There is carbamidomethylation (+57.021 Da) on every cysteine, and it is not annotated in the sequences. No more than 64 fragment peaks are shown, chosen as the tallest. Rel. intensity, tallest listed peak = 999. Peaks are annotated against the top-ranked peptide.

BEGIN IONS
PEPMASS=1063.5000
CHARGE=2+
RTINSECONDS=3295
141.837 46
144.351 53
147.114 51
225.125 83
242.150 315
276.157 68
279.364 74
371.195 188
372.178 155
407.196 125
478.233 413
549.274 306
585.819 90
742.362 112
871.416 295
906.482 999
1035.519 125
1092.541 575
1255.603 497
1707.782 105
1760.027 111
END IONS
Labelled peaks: {"y1": 147.114, "b2-NH3": 225.125, "b2": 242.150, "y2": 276.157, "b3": 371.195, "int. ELE": 372.178, "y3": 407.196, "y4": 478.233, "y5": 549.274, "b6": 742.362, "y8": 906.482, "y9": 1035.519, "y10": 1092.541, "y11": 1255.603}
Best hit: LQELEQ[Deamidated]EYGEPFLAAMEK
Match probability: 85%
Chemical formula: C95H144N20O33S | Theoretical neutral mass: 2124.9925 Da | Precursor error: -3.3 ppm | Cleavages seen: 12 of 17 | From protein: TERF1-interacting nuclear factor 2 (TINF2, Q9BSI4) | Species: Homo sapiens | Measured neutral mass: 2124.985 Da | Stretches of unproven order: L1-Q2, L4-Q6, P11-L13

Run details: Species of origin: Homo sapiens. Enzyme: trypsin. The data were collected using HCD fragmentation.